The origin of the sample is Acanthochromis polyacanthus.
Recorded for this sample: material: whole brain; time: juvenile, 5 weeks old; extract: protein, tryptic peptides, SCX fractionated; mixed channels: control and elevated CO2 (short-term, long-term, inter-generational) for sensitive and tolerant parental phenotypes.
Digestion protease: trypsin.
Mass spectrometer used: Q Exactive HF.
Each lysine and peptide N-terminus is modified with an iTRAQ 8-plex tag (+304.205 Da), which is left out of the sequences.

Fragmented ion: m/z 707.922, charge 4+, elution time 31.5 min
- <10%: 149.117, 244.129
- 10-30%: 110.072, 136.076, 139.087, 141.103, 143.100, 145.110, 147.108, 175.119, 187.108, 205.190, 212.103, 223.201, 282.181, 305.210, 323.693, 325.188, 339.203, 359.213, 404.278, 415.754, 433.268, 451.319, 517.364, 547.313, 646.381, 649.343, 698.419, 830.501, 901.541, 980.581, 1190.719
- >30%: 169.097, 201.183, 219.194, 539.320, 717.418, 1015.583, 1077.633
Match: QNVAIANPALGVSVLPPFKER
Probability correct: 0.99
Monoisotopic mass: 2827.6534 Da; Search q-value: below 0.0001; Taxon: Acanthochromis polyacanthus
Ions assigned: 141.103 (int. PA-CO), 169.097 (int. PA), 175.119 (y1), 187.108 (int. VS), 212.103 (int. NP), 244.129 (int. GVS), 282.181 (int. PAL), 305.210 (intact tag), 339.203 (int. PALG), 433.268 (b1), 539.320 (y6^2+), 547.313 (b2), 646.381 (b3), 717.418 (b4), 830.501 (b5), 901.541 (b6), 980.581 (y5), 1015.583 (b7), 1077.633 (y6), 1190.719 (y7)